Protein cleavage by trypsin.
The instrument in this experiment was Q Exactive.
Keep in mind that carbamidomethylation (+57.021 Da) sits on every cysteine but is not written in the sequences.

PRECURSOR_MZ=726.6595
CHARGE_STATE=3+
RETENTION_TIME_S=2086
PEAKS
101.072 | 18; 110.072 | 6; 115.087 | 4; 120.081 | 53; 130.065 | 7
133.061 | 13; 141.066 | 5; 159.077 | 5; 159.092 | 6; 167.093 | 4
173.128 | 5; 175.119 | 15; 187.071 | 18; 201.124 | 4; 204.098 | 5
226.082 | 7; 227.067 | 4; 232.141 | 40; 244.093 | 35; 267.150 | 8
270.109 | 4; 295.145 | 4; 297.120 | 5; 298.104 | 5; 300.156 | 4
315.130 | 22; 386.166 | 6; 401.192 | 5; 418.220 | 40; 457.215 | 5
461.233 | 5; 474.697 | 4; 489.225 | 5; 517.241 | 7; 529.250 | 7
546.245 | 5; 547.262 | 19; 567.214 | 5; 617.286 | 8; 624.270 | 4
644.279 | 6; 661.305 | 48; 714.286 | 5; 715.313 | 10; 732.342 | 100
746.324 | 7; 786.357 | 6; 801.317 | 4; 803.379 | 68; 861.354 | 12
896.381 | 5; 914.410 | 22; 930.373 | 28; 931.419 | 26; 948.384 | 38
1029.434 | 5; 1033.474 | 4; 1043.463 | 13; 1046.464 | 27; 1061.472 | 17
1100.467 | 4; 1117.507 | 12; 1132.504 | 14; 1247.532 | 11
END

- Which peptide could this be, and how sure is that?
  FFGHGAEDSLADQAANEWGR
Match confidence: confident

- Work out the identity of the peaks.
  732.342 -> y6+, 803.379 -> y7+, 120.081 -> imm(F), 661.305 -> y5+, 418.220 -> y3+, 232.141 -> y2+, 948.384 -> b9+, 244.093 -> int DQ, 930.373 -> b9-H2O+, 1046.464 -> y9+, 914.410 -> y8-NH3+, 315.130 -> int ADQ, 547.262 -> y4+, 101.072 -> imm(Q), 187.071 -> int AD, 1061.472 -> b10+, 175.119 -> y1+, 1132.504 -> b11+, 1043.463 -> b10-H2O+, 1117.507 -> y10+, 861.354 -> b8+, 1247.532 -> b12+, 715.313 -> y6-NH3+, 267.150 -> a2+, 617.286 -> b6+, 746.324 -> b7+, 529.250 -> y4-H2O+, 110.072 -> imm(H), 159.092 -> imm(W), 386.166 -> int ADQA, 644.279 -> y5-NH3+, 786.357 -> y7-NH3+, 546.245 -> b5+, 159.077 -> int AD-CO, 489.225 -> b4+, 1029.434 -> y9-NH3+, 173.128 -> int SL-CO, 457.215 -> y8-H2O++, 461.233 -> a4+, 401.192 -> y3-NH3+, 201.124 -> int SL, 1033.474 -> a10+, 1100.467 -> y10-NH3+, 474.697 -> b9++, 295.145 -> b2+, 300.156 -> int LAD, 624.270 -> b12++

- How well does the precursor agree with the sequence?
  The calculated m/z is 726.6594, so the error is +0.2 ppm.

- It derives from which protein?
  Serum amyloid A-1 protein (SAA1, P0DJI8), residues 86 to 105.